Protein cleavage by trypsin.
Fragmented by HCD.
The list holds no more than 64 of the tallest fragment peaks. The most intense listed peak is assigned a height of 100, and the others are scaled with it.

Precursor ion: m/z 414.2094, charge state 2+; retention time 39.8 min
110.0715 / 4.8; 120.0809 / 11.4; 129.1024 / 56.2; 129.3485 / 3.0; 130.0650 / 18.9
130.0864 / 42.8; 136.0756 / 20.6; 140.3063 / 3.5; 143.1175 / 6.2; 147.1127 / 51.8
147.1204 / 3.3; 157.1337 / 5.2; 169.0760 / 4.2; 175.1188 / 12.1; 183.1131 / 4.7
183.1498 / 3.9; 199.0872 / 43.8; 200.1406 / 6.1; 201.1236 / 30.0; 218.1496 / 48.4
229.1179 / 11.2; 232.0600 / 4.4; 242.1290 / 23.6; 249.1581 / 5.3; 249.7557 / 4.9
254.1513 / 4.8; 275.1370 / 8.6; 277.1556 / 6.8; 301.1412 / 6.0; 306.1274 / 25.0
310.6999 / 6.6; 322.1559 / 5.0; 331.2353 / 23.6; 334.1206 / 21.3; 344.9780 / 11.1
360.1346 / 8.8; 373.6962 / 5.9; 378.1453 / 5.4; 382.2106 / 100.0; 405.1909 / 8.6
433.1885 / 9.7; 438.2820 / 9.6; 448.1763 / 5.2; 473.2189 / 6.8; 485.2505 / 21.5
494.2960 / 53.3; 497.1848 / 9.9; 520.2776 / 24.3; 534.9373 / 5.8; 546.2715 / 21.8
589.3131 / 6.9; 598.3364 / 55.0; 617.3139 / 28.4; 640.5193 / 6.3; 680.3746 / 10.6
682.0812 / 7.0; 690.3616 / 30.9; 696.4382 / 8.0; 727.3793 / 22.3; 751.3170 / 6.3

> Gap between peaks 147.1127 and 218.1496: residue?
Taking the difference yields 71.0369, in agreement with alanine (A), residue mass 71.0371.

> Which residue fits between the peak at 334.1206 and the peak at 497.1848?
The gap is 163.0642, which matches tyrosine (Y), residue mass 163.0633.

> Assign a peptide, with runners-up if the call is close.
M(ox)WYLAK
Probability: 99%

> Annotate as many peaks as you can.
| m/z | ion |
|---|---|
| 147.1127 | y1 |
| 218.1496 | y2 |
| 331.2353 | y3 |
| 494.2960 | y4 |
| 680.3746 | y5 |
| 334.1206 | b2 |
| 497.1848 | b3 |
| 129.1024 | y1-H2O |
| 130.0864 | y1-NH3 |
| 200.1406 | y2-H2O |
| 201.1236 | y2-NH3 |
| 433.1885 | b3-CH4SO |
| 546.2715 | b4-CH4SO |
| 306.1274 | a2 |
| 382.2106 | precursor-CH4SO^2+ |
| 136.0756 | imm. Y |

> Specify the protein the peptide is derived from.
Large ribosomal subunit protein uL22m (MRPL22, Q9NWU5), residues 81 to 86.

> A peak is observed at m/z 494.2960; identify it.
The peak at m/z 494.2960 is y4: the last 4 residues (YLAK), charge 1+.